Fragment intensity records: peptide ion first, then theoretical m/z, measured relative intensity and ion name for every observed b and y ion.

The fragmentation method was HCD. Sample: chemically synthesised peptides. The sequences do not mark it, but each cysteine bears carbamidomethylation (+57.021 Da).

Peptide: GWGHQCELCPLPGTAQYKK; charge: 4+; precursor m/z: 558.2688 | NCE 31
147.11 ... 59 "y1"
244.11 ... 99 "b2"
275.21 ... 13 "y2"
363.64 ... 13 "b6²⁺"
368.21 ... 16 "y10³⁺"
428.16 ... 77 "b7²⁺"
438.19 ... 14 "b4"
446.75 ... 625 "y8²⁺"
484.71 ... 93 "b8²⁺"
503.29 ... 48 "y9²⁺"
551.82 ... 181 "y10²⁺"
564.72 ... 67 "b9²⁺"
566.25 ... 33 "b5"
566.33 ... 15 "y4"
631.83 ... 116 "y11²⁺"
637.37 ... 41 "y5"
738.41 ... 46 "y6"
795.44 ... 99 "y7"
855.32 ... 187 "b7"
892.49 ... 999 "y8"
968.40 ... 175 "b8"
1102.63 ... 60 "y10"
1128.43 ... 44 "b9"

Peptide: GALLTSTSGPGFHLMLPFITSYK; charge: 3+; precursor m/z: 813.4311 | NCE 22
129.07 ... 10 "b2"
147.11 ... 25 "y1"
242.15 ... 470 "b3"
355.23 ... 276 "b4"
456.28 ... 204 "b5"
543.31 ... 59 "b6"
644.36 ... 21 "b7"
675.37 ... 24 "y11²⁺"
731.39 ... 90 "b8"
748.90 ... 50 "y12²⁺"
777.41 ... 34 "y13²⁺"
792.42 ... 49 "b16²⁺"
825.94 ... 111 "y14²⁺"
854.45 ... 366 "y15²⁺"
855.46 ... 196 "y7"
897.97 ... 295 "y16²⁺"
948.49 ... 265 "y17²⁺"
968.55 ... 29 "y8"
992.01 ... 594 "y18²⁺"
1042.53 ... 999 "y19²⁺"
1099.07 ... 242 "y20²⁺"
1099.59 ... 327 "y9"
1155.61 ... 23 "y21²⁺"

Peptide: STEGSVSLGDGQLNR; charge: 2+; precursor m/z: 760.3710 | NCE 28
175.12 ... 95 "y1"
189.09 ... 84 "b2"
289.16 ... 54 "y2"
375.15 ... 79 "b4"
402.25 ... 57 "y3"
462.18 ... 62 "b5"
561.25 ... 48 "b6"
587.33 ... 217 "y5"
648.28 ... 47 "b7"
666.33 ... 34 "y13²⁺"
702.35 ... 125 "y6"
759.37 ... 733 "y7"
761.37 ... 120 "b8"
872.46 ... 297 "y8"
959.49 ... 999 "y9"
1058.56 ... 271 "y10"
1145.59 ... 123 "y11"
1202.61 ... 183 "y12"
1331.66 ... 58 "y13"

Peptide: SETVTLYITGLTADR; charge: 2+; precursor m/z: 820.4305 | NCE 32
175.12 ... 184 "y1"
217.08 ... 211 "b2"
290.15 ... 19 "y2"
318.13 ... 213 "b3"
361.18 ... 43 "y3"
417.20 ... 28 "b4"
462.23 ... 98 "y4"
518.25 ... 48 "b5"
575.31 ... 45 "y5"
631.33 ... 32 "b6"
632.34 ... 316 "y6"
733.38 ... 483 "y7"
794.39 ... 10 "b7"
846.47 ... 518 "y8"
1009.53 ... 999 "y9"
1122.62 ... 363 "y10"
1223.66 ... 612 "y11"
1322.73 ... 86 "y12"
1423.78 ... 48 "y13"

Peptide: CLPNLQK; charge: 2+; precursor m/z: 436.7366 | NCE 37
147.11 ... 191 "y1"
274.12 ... 134 "b2"
275.17 ... 293 "y2"
300.18 ... 94 "y5²⁺"
371.17 ... 13 "b3"
388.26 ... 416 "y3"
502.30 ... 264 "y4"
599.35 ... 999 "y5"
712.44 ... 17 "y6"

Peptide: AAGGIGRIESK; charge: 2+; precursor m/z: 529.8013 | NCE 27
143.08 ... 288 "b2"
147.11 ... 162 "y1"
200.10 ... 58 "b3"
234.14 ... 931 "y2"
257.12 ... 169 "b4"
363.19 ... 59 "y3"
370.21 ... 94 "b5"
401.74 ... 33 "y7²⁺"
413.23 ... 17 "b9²⁺"
430.25 ... 111 "y8²⁺"
456.75 ... 21 "b10²⁺"
458.76 ... 999 "y9²⁺"
476.27 ... 47 "y4"
494.28 ... 576 "y10²⁺"
583.33 ... 43 "b7"
632.37 ... 11 "y5"
689.39 ... 443 "y6"
696.42 ... 67 "b8"
802.48 ... 92 "y7"
825.46 ... 858 "b9"
859.50 ... 81 "y8"
912.49 ... 161 "b10"
916.52 ... 483 "y9"
987.56 ... 27 "y10"

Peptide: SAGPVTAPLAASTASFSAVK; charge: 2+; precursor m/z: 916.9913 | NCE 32
147.11 ... 41 "y1"
159.08 ... 28 "b2"
216.10 ... 34 "b3"
246.18 ... 22 "y2"
313.15 ... 95 "b4"
317.22 ... 19 "y3"
404.25 ... 64 "y4"
412.22 ... 115 "b5"
513.27 ... 44 "b6"
551.32 ... 56 "y5"
584.30 ... 100 "b7"
625.34 ... 42 "y13²⁺"
638.35 ... 105 "y6"
660.86 ... 16 "y14²⁺"
681.36 ... 32 "b8"
709.39 ... 58 "y7"
810.44 ... 88 "y8"
897.47 ... 132 "y9"
968.50 ... 180 "y10"
1039.54 ... 131 "y11"
1152.63 ... 61 "y12"
1249.68 ... 999 "y13"
1320.72 ... 192 "y14"
1421.76 ... 215 "y15"

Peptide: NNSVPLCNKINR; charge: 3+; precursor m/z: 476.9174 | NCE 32
175.12 ... 160 "y1"
229.09 ... 71 "b2"
289.16 ... 37 "y2"
316.13 ... 16 "b3"
402.25 ... 68 "y3"
402.71 ... 123 "y6²⁺"
459.25 ... 122 "y7²⁺"
507.78 ... 999 "y8²⁺"
530.34 ... 44 "y4"
557.31 ... 74 "y9²⁺"
644.38 ... 83 "y5"
804.41 ... 228 "y6"
917.50 ... 84 "y7"
1014.55 ... 147 "y8"

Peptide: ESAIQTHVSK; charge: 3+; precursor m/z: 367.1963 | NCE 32
147.11 ... 525 "y1"
234.14 ... 875 "y2"
235.64 ... 233 "y4²⁺"
286.16 ... 306 "y5²⁺"
333.21 ... 479 "y3"
350.19 ... 358 "y6²⁺"
406.73 ... 633 "y7²⁺"
442.25 ... 135 "y8²⁺"
470.27 ... 495 "y4"
571.32 ... 952 "y5"
699.38 ... 999 "y6"
812.46 ... 111 "y7"

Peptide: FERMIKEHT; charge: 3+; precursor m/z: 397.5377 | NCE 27
120.07 ... 388 "y1"
217.11 ... 47 "b3²⁺"
257.12 ... 130 "y2"
257.63 ... 16 "y4²⁺"
277.12 ... 42 "b2"
282.63 ... 50 "b4²⁺"
386.17 ... 72 "y3"
433.22 ... 163 "b3"
457.75 ... 195 "y7²⁺"
467.74 ... 29 "b7²⁺"
514.26 ... 285 "y4"
522.27 ... 999 "y8²⁺"
536.27 ... 678 "b8²⁺"
564.26 ... 197 "b4"
627.35 ... 59 "y5"
677.34 ... 83 "b5"
805.44 ... 43 "b6"
934.48 ... 28 "b7"